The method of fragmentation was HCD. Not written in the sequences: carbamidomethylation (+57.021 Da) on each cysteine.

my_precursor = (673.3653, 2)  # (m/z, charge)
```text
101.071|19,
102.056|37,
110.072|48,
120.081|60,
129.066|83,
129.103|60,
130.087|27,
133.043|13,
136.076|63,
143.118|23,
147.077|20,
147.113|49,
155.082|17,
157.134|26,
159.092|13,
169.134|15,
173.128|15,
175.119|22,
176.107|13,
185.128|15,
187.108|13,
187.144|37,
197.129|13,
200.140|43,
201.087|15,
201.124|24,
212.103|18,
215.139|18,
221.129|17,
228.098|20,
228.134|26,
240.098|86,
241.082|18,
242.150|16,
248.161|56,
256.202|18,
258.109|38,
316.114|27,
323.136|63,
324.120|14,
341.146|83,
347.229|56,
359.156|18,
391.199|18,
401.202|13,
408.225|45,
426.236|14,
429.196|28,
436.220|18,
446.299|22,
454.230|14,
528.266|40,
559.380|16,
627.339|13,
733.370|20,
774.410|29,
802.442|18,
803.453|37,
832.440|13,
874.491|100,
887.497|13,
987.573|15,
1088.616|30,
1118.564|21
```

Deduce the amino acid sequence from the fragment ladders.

Neutral precursor mass: 1344.716 Da, from m/z 673.3653 at charge 2+.

y series, read from the C-terminus, starting from water plus a proton (19.018):
y1 147.113: +128.095 = K
y2 248.161: +101.048 = T
y3 347.229: +99.068 = V
y4 446.299: +99.070 = V
y5 559.380: +113.081 = L/I
y7 803.453: +244.073 = a gap that may be D + E, or M(+15.99) + P (this step gives no order)
y8 874.491: +71.038 = A
y9 987.573: +113.082 = L/I
y10 1088.616: +101.043 = T
Last y ion to whole peptide (MH+): 257.11 = a gap that may be A + W, or E + Q (this step gives no order)

b series, read from the N-terminus, starting from a proton (1.007):
b2 258.109: +257.102 = a gap that may be A + W, or C(+57.02) + P, or E + Q (this step gives no order)
b3 359.156: +101.047 = T

These steps get as far as <257.102>TLA<244.073>LVVTK, leaving the gaps open. L stands for leucine or isoleucine, which have the same mass.

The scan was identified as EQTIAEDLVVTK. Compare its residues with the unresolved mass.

257.102: EQ, 257.101 by calculation
244.073: ED, 244.070 by calculation
Whole peptide: calculated 1344.714 Da, measured 1344.716.

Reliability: 99%
Explained peaks:
- 101.071: imm. Q
- 102.056: a1
- 129.103: y1-H2O
- 130.087: y1-NH3
- 147.113: y1
- 240.098: b2-H2O
- 241.082: b2-NH3
- 248.161: y2
- 258.109: b2
- 316.114: internal AED
- 341.146: b3-H2O
- 347.229: y3
- 359.156: b3
- 429.196: internal IAED
- 446.299: y4
- 454.230: b4-H2O
- 559.380: y5
- 803.453: y7
- 874.491: y8
- 987.573: y9
- 1088.616: y10